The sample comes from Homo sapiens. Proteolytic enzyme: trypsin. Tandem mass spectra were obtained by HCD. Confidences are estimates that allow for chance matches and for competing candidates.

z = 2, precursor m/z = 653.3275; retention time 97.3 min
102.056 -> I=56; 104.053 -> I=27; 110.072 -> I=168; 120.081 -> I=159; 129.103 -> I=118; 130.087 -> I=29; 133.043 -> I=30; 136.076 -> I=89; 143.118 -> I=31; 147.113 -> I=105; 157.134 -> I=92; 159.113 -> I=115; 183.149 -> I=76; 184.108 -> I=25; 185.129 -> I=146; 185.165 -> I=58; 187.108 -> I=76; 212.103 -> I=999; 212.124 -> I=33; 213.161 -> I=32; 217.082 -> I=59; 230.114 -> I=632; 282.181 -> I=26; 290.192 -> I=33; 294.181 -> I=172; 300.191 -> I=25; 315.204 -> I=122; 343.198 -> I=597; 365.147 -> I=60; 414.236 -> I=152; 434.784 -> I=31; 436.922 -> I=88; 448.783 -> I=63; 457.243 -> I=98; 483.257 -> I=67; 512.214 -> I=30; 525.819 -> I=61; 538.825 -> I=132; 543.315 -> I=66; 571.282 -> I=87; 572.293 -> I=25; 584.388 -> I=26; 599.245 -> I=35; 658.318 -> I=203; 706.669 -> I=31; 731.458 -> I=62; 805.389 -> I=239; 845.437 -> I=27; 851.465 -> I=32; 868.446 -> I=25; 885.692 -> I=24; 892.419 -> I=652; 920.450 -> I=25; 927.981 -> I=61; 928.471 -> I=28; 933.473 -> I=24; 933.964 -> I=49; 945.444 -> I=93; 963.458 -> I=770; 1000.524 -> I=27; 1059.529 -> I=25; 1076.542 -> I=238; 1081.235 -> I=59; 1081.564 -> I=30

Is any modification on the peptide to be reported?
Yes, as follows: carbamylation on the N-terminus.

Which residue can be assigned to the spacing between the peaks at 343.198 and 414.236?
The spacing comes out at 71.038. That corresponds to alanine (A), residue mass 71.037.

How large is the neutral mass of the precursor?
Evaluating 2 × (m/z − 1.00728) gives 1304.640 Da.

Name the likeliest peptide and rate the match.
[Carbamyl]-SVLASFSNYFK - firm

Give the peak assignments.
120.081 is immonium F, 129.103 is y1-H2O, 130.087 is y1-NH3, 136.076 is immonium Y, 147.113 is y1, 157.134 is LA-CO internal, 185.129 is LA internal, 185.165 is VL-CO internal, 212.103 is b2-H2O, 213.161 is VL internal, 230.114 is b2, 294.181 is y2, 315.204 is a3, 343.198 is b3, 365.147 is SNY internal, 414.236 is b4, 457.243 is y3, 483.257 is b5-H2O, 512.214 is FSNY internal, 571.282 is y4, 658.318 is y5, 805.389 is y6, 892.419 is y7, 945.444 is y8-H2O, 963.458 is y8, 1076.542 is y9

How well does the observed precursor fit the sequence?
Against the calculated m/z of 653.3273, the error is +0.3 ppm.

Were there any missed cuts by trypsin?
It has none.

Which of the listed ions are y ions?
y1, y2, y3, y4, y5, y6, y7, y8 and y9.